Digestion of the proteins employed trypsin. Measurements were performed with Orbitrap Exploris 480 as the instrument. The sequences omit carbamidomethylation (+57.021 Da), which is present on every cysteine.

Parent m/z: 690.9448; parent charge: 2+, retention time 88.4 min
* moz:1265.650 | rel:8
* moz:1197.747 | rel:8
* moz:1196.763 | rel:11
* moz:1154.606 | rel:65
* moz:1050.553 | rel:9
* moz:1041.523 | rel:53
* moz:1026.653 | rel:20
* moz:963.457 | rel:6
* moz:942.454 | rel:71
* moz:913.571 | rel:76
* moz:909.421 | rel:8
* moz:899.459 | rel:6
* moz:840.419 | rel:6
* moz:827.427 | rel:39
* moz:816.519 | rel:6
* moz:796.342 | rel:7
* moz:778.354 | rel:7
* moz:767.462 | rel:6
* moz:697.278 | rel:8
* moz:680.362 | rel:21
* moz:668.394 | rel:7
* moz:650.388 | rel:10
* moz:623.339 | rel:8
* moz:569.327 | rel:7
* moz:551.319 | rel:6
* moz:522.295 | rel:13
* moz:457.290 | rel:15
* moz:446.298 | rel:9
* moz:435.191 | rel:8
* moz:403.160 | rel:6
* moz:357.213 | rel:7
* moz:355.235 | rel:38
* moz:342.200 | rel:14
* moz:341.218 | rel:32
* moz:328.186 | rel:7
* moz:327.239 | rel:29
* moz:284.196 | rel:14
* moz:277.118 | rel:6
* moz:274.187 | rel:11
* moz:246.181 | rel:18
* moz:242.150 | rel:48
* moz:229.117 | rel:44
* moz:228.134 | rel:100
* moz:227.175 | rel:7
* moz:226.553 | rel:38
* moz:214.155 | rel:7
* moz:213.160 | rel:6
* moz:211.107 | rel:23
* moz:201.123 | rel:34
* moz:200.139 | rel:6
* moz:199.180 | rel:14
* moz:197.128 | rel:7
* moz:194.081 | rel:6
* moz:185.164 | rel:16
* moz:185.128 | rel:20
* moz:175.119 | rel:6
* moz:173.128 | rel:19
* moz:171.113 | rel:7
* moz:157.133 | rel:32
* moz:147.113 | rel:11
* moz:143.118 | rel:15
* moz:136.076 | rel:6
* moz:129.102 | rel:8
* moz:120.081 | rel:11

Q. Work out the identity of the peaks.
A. 129.102 [y1-18]; 147.113 [y1]; 157.133 [a2]; 185.128 [b2]; 214.155 [a3]; 242.150 [b3]; 246.181 [y2]; 284.196 [int(IGI)]; 327.239 [y3-18]; 355.235 [b4]; 446.298 [y4]; 457.290 [y9^2]; 569.327 [int(PGVTIT)]; 816.519 [y8]; 913.571 [y9]; 1026.653 [y10]; 1196.763 [y12]

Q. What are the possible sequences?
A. AIGILPGVTITVVK
ID confidence: 99%
Another precursor seems to contribute: VQLVDFGTFEVK (2+), giving 228.134 [b2]; 341.218 [b3]; 522.295 [y4]; 623.339 [y5]; 680.362 [y6]; 827.427 [y7]; 942.454 [y8]; 1041.523 [y9]; 1154.606 [y10]